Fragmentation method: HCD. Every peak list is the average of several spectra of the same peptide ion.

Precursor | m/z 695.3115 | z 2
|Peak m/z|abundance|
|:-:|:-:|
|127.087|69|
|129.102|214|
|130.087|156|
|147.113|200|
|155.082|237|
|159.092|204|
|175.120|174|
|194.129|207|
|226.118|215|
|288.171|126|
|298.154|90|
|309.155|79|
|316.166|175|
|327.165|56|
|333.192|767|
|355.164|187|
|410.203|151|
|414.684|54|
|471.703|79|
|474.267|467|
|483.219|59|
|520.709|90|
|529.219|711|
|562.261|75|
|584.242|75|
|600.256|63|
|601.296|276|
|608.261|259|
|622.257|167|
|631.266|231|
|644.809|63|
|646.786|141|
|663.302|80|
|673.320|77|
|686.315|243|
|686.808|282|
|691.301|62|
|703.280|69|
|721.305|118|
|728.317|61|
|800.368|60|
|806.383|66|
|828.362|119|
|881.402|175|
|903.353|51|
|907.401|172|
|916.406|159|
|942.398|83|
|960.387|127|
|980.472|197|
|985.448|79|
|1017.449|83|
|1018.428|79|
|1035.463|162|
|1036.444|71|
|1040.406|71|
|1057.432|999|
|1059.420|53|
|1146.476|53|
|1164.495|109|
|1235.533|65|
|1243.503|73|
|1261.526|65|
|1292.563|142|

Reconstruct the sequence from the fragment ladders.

Precursor at m/z 695.3115 and 2+, hence neutral mass 1388.608 Da.

y ions read from the C-terminal end; the starting point is water plus a proton (19.018):
y1 147.113: +128.095 = K
y2 333.192: +186.079 = W
y(n) 584.242: +251.050 = a gap that this step does not resolve
y(n) 721.305: +137.063 = H
y(n) 907.401: +186.096 = a mass that would fit W, or S + V
y(n) 1035.463: +128.062 = Q
y(n) 1164.495: +129.032 = E
y(n) 1235.533: +71.038 = A
y(n) 1292.563: +57.030 = G
The last y ion falls 97.05 short of MH+, which corresponds to P

b-ion series, N-terminus onward, starting at 1.007 (a proton):
b2 155.082: +154.075 = a mass that would fit G + P
b3 226.118: +71.036 = A
b4 355.164: +129.046 = E
b5 483.219: +128.055 = Q
b(n) 806.383: +323.164 = a gap that this step does not resolve
b(n) 1057.432: +251.049 = a gap that this step does not resolve
b(n) 1243.503: +186.071 = W
Going from the last b ion to the whole peptide (MH+ minus water): 128.10 = K

These singly charged ions give only part of the sequence: PGAEQ(186.096 Da)H(251.049 Da)WK.

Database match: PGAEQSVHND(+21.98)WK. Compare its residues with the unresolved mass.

Gap 186.096 -> SV (186.100)
Gap 251.049 -> ND(+21.98) (251.052)
Peptide mass: 1388.609 Da (calculated).

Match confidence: 99%
Fragment ions:
127.087 → a_2
129.102 → y_1-H2O
130.087 → y_1-NH3
147.113 → y_1
155.082 → b_2
159.092 → immonium W
226.118 → b_3
316.166 → y_2-NH3
327.165 → a_4
333.192 → y_2
355.164 → b_4
483.219 → b_5
520.709 → b_10-NH3++
529.219 → b_10++
584.242 → y_4
622.257 → b_11++
646.786 → y_11++
686.315 → parent-H2O++
686.808 → parent-NH3++
721.305 → y_5
806.383 → b_8
907.401 → y_7
1017.449 → y_8-H2O
1018.428 → y_8-NH3
1035.463 → y_8
1040.406 → b_10-NH3
1057.432 → b_10
1146.476 → y_9-H2O
1164.495 → y_9
1235.533 → y_10
1243.503 → b_11
1292.563 → y_11